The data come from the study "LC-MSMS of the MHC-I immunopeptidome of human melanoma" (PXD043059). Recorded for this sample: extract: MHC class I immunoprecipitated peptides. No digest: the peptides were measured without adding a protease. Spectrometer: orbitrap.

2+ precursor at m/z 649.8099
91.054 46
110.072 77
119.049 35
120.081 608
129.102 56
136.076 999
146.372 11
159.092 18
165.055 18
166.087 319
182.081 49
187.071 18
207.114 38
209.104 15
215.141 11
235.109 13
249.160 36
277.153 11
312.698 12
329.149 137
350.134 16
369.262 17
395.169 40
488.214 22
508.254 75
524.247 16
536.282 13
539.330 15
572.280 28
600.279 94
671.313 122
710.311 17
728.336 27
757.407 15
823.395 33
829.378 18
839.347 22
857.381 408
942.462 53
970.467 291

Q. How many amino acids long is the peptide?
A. The peptide is 11 residues long.

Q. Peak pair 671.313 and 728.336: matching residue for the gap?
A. They sit 57.023 apart, and that matches glycine (G) (residue mass 57.021).

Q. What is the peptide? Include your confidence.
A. {"FSDIHAGELYF": "99%"}

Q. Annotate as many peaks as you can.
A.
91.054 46 n/a
110.072 77 Imm-H
119.049 35 n/a
120.081 608 Imm-F
129.102 56 n/a
136.076 999 Imm-Y
146.372 11 n/a
159.092 18 n/a
165.055 18 n/a
166.087 319 y1
182.081 49 n/a
187.071 18 internal GE
207.114 38 a2
209.104 15 internal HA
215.141 11 n/a
235.109 13 b2
249.160 36 internal LY-CO
277.153 11 internal LY
312.698 12 n/a
329.149 137 y2
350.134 16 b3
369.262 17 n/a
395.169 40 internal HAGE
488.214 22 n/a
508.254 75 n/a
524.247 16 n/a
536.282 13 n/a
539.330 15 n/a
572.280 28 a5
600.279 94 b5
671.313 122 b6
710.311 17 n/a
728.336 27 b7
757.407 15 n/a
823.395 33 n/a
829.378 18 n/a
839.347 22 n/a
857.381 408 b8
942.462 53 n/a
970.467 291 b9

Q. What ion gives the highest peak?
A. You are looking at Imm-Y at m/z 136.076, which corresponds to the immonium ion of tyrosine.

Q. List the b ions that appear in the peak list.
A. b2, b3, b5, b6, b7, b8 and b9.